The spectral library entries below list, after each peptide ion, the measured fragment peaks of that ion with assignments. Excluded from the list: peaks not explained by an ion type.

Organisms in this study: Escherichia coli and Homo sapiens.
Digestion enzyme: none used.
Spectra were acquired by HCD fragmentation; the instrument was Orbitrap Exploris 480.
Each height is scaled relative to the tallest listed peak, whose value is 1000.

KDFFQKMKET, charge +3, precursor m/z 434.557
-----
120.066 [540] <y1>
120.081 [1000] <immonium F>
227.103 [252] <b2-NH3>
231.097 [230] <y2-H2O>
244.129 [121] <b2>
374.172 [235] <b3-NH3>
377.203 [171] <y3>
389.187 [166] <int MKE>
391.197 [178] <b3>
423.205 [132] <int FFQ>
428.881 [195] <parent-NH3^3>
508.242 [216] <y4>
521.234 [107] <b4-NH3>
538.266 [183] <b4>
636.340 [277] <y5>
911.462 [109] <y7>
-----
P(correct): 0.99

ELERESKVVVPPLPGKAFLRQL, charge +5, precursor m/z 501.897
-----
120.081 [510] <immonium F>
132.102 [69] <y1>
186.124 [99] <int GK>
215.139 [66] <a2>
283.176 [91] <int PGK>
343.878 [73] <y9^3>
354.215 [61] <int PGKA>
422.906 [53] <b11^3>
438.279 [66] <y7^2>
446.277 [73] <y12^3>
466.789 [69] <y8^2>
477.256 [65] <b8-H2O^2>
486.265 [50] <b8^2>
515.314 [1000] <y9^2>
529.350 [72] <y4>
535.797 [115] <b9^2>
585.329 [467] <b10^2>
620.387 [106] <y11^2>
633.856 [86] <b11^2>
676.415 [193] <y5>
747.452 [306] <y6>
932.568 [139] <y8>
1029.621 [78] <y9>
-----
P(correct): 0.99

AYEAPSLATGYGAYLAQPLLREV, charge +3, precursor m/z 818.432
-----
136.076 [608] <immonium Y>
173.129 [41] <int SL-CO>
183.149 [59] <int PL-CO>
185.093 [41] <int PS>
200.104 [38] <int AQ>
201.086 [32] <int EA>
201.124 [39] <int SL>
207.113 [353] <a2>
211.145 [41] <int PL>
229.118 [38] <y2-H2O>
235.108 [286] <b2>
298.177 [39] <int PSL>
363.729 [92] <y6^2>
364.150 [213] <b3>
369.215 [51] <int APSL>
403.231 [114] <y3>
418.753 [43] <y7-H2O^2>
435.188 [107] <b4>
516.315 [79] <y4>
629.405 [46] <y5>
714.343 [35] <b7-H2O>
726.452 [1000] <y6>
732.354 [57] <b7>
803.398 [56] <b8>
836.511 [42] <y7-H2O>
837.486 [87] <y7-NH3>
854.511 [291] <y7>
904.432 [39] <b9>
925.549 [467] <y8>
943.461 [34] <b10-H2O>
961.468 [41] <b10>
1038.634 [165] <y9>
1181.556 [61] <b12>
1201.704 [125] <y10>
1234.563 [32] <b13-H2O>
1252.593 [133] <b13>
1329.756 [103] <y12>
1415.647 [59] <b14>
1549.838 [45] <y14>
-----
P(correct): 0.99

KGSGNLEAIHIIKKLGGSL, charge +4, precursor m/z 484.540
-----
110.071 [343] <immonium H>
132.102 [234] <y1>
186.125 [54] <b2>
215.139 [59] <int LE-CO>
223.156 [91] <int IH-CO>
243.135 [53] <int LE>
251.150 [203] <int IH>
322.187 [291] <int AIH>
330.178 [177] <b4>
364.236 [70] <int IHI>
427.194 [619] <b5-NH3>
435.270 [105] <int AIHI>
444.220 [792] <b5>
451.232 [74] <int EAIH>
524.338 [57] <y10-H2O^2>
529.309 [91] <a6>
533.344 [581] <y10^2>
540.279 [174] <b6-NH3>
557.305 [542] <b6>
574.355 [156] <y6>
589.887 [153] <y11^2>
625.403 [1000] <y12^2>
680.920 [463] <y13-H2O^2>
684.440 [87] <y7-H2O>
686.353 [80] <b7>
689.925 [631] <y13^2>
702.453 [211] <y7>
746.475 [89] <y14^2>
815.535 [494] <y8>
928.620 [327] <y9>
1065.686 [73] <y10>
-----
P(correct): 0.99

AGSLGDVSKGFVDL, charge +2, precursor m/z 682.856
-----
120.081 [1000] <immonium F>
129.066 [142] <b2>
132.102 [201] <y1>
198.088 [168] <b3-H2O>
216.099 [407] <b3>
229.119 [91] <y2-H2O>
247.129 [313] <y2>
311.172 [106] <b4-H2O>
678.383 [129] <y6>
765.416 [219] <y7>
864.488 [111] <y8>
872.450 [107] <b10>
979.509 [125] <y9>
1018.522 [82] <y10-H2O>
1019.521 [219] <b11>
1036.533 [411] <y10>
1118.594 [86] <b12>
-----
P(correct): 0.99